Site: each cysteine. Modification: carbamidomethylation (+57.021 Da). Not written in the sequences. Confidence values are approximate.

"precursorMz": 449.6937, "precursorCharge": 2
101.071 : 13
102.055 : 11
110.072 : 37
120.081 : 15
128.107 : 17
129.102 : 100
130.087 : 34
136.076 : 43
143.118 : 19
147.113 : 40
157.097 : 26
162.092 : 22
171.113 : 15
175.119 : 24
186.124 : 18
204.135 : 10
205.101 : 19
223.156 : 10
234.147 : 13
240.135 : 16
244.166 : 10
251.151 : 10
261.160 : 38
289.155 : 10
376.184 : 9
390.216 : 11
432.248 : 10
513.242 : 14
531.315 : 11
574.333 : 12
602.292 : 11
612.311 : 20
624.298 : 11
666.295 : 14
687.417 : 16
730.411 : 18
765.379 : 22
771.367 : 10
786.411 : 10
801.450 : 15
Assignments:
- y1 +K, 147.11
- y2 +G, 204.14
- y3 +W, 390.22
- y5 +M[+15.9949]E, 666.30
- y1-18, 129.10
- y1-17, 130.09
- y2-18, 186.12
- y5-64, 602.29
- a2, 205.10
- imm E, 102.06
Proposed sequence: TMM[+15.9949]EWGK
How sure: 99%
Lower-ranked matches: none found
Mods: oxidation on M3
Formula: C38H59N9O12S2
Calculated monoisotopic mass: 897.3725 Da
Error: +0.4 ppm
Share of listed intensity explained: 34%
Bonds covered: 4 of 6
Organism: Bombyx mori
Neutral mass: 897.373 Da
Residues the ladder does not order: T1-M2, M3-E4

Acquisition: Taxonomy: Bombyx mori. Experimental condition: material: whole animal; time: pupa, day 3 post-pupation; stage: pupa. For digestion, trypsin was used. Instrument and fragmentation method: Orbitrap Exploris 480, HCD.